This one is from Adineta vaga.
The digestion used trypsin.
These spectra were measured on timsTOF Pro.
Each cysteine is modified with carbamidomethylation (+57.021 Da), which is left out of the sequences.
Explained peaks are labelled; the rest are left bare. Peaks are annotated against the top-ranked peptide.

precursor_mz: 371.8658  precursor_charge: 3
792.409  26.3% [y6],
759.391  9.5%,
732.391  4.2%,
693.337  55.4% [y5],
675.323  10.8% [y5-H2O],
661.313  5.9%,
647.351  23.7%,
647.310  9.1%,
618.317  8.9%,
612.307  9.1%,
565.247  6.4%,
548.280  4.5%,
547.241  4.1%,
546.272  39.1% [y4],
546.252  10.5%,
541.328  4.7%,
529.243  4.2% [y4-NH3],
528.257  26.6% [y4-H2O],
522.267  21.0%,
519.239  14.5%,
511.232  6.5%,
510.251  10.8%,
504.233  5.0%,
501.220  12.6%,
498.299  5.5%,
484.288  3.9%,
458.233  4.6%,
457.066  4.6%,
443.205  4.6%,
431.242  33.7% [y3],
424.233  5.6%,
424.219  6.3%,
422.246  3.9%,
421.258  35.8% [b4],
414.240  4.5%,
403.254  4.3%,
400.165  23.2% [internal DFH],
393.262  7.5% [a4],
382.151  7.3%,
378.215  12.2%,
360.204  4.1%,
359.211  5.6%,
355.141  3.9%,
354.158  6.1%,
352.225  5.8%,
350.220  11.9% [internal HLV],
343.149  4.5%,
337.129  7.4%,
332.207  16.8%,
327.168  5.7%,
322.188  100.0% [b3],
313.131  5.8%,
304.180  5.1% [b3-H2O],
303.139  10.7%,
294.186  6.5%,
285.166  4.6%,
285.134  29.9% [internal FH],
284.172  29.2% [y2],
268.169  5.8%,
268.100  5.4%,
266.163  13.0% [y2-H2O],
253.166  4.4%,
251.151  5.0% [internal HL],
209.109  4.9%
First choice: AHLVFDFHK
Probability correct: 0.99
Competing matches: n/a
Modifications: none
Formula: C54H76N14O12
Calculated mass: 1112.5767 Da
Precursor mass error: -1.0 ppm
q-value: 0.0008
Order taken from the database: A1-L3, H8-K9